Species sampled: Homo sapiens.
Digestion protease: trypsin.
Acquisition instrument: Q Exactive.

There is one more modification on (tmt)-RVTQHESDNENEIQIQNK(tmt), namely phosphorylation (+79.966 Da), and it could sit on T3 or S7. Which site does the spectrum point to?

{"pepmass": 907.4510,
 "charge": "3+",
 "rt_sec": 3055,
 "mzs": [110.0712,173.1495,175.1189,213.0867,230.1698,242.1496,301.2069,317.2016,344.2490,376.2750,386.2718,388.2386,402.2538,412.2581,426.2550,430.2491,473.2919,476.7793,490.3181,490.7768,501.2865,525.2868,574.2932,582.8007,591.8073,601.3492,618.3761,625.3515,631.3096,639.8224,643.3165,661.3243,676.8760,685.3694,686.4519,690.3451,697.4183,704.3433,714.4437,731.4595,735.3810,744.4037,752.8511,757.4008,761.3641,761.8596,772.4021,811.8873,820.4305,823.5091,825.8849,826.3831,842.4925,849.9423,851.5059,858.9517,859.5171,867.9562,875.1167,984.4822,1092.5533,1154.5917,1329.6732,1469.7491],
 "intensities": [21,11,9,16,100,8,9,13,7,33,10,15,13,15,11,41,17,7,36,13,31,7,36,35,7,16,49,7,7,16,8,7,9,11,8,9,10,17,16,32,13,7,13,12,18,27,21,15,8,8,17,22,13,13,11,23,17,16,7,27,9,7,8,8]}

With the modification at S7, the peptide reads (tmt)-RVTQHES(ph)DNENEIQIQNK(tmt). The modification must be on S7, not on T3, to fit b5²⁺ at 426.2550, b6²⁺ at 490.7768 and b5 at 851.5059.

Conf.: 99%
What each peak is: 110.0712 immonium H | 230.1698 whole tag | 376.2750 y1 | 386.2718 b1 | 426.2550 b5²⁺ | 473.2919 y2-NH3 | 490.3181 y2 | 490.7768 b6²⁺ | 525.2868 b7-H3PO4²⁺ | 582.8007 b8-H3PO4²⁺ | 601.3492 y3-NH3 | 618.3761 y3 | 639.8224 b9-H3PO4²⁺ | 686.4519 a4 | 697.4183 b4-NH3 | 704.3433 b10-H3PO4²⁺ | 714.4437 b4 | 731.4595 y4 | 761.3641 b11-H3PO4²⁺ | 761.8596 b11-H3PO4²⁺ isotope | 823.5091 a5 | 825.8849 b12-H3PO4²⁺ | 826.3831 b12-H3PO4²⁺ isotope | 842.4925 y5-NH3 | 851.5059 b5 | 859.5171 y5